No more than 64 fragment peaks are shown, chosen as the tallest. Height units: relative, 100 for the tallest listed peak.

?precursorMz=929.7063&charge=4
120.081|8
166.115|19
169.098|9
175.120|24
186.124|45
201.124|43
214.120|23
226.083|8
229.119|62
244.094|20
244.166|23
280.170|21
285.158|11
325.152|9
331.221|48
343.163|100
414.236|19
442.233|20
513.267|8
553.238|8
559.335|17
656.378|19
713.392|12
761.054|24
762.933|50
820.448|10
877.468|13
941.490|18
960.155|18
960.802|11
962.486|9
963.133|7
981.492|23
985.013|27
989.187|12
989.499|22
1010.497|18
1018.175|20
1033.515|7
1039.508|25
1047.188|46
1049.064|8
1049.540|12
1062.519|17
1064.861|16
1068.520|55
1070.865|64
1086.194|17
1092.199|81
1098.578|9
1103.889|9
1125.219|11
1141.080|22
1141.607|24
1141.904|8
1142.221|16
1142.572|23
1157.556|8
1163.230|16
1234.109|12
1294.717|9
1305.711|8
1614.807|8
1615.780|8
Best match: VENVASSSGPM(+15.99)RWW(+15.99)QSQNDVNPVSLQLDLDRR - very low, 25% / VENVASSSGPM(+15.99)RW(+15.99)WQSQNDVNPVSLQLDLDRR - very low, 25% / VENVASSSGPMRW(+15.99)W(+15.99)QSQNDVNPVSLQLDLDRR - very low, 15% / VENVASSSGP(+15.99)M(+15.99)RWWQSQNDVNPVSLQLDLDRR - very low, 5%
Same sequence; the site is what is uncertain.
Precursor neutral mass: 3714.796 Da
Explained peaks for the first candidate:
  166.115 y2++
  175.120 y1
  186.124 NV-CO internal
  201.124 a2
  214.120 NV internal
  226.083 EN-H2O internal
  229.119 b2
  244.094 EN internal
  280.170 y4++
  285.158 NVA internal
  325.152 b3-H2O
  331.221 y2
  343.163 b3
  414.236 a4
  442.233 b4
  513.267 b5
  559.335 y4
  656.378 y11++
  713.392 y12++
  762.933 y13++
  820.448 y14++
  877.468 y15++
  941.490 y16++
  962.486 y23+++
  981.492 y24+++
  985.013 y17++
  1010.497 y25+++
  1039.508 y26+++
  1068.520 y27+++
  1092.199 y28+++
  1125.219 y29+++
  1141.080 y19-H2O++
  1163.230 y30+++
  1234.109 y20-H2O++
  1294.717 y11-NH3

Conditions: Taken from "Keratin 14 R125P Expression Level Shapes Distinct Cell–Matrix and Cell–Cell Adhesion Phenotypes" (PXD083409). The origin of the sample is Homo sapiens. The peptides result from digestion with trypsin. Source instrument: Q Exactive HF.